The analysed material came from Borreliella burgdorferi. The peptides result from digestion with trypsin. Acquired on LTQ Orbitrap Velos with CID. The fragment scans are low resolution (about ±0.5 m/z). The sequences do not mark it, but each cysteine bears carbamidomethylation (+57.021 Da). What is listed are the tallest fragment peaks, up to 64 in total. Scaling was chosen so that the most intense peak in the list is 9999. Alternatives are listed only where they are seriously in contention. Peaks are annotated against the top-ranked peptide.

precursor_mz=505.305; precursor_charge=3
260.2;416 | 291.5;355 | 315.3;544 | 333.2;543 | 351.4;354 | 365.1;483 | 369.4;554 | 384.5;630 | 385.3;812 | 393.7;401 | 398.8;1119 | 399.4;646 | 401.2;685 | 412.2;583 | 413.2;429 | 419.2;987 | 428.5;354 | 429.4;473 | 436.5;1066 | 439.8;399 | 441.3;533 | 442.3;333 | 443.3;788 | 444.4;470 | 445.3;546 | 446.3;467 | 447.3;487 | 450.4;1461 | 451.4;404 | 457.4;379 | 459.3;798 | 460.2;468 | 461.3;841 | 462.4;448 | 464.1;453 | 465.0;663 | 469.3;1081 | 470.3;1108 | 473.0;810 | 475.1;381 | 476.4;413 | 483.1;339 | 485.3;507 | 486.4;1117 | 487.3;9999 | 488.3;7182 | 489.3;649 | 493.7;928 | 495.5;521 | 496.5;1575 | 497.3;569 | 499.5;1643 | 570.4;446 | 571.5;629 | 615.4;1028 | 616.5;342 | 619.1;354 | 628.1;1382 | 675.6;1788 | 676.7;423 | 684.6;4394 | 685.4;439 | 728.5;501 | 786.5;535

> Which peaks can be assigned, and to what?
y2	260.2
y5	615.4
y6	728.5
y8 2+	473.0
b4	457.4
b5	570.4
b7	786.5
b8 2+	450.4
b11 2+	628.1
b12 2+	684.6
b12-H2O 2+	675.6
parent-H2O 3+	499.5
y5 iso1	616.5

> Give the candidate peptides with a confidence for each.
- KQSILSELNQLLK - 90%

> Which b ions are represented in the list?
b4, b5, b7, b8, b11 and b12.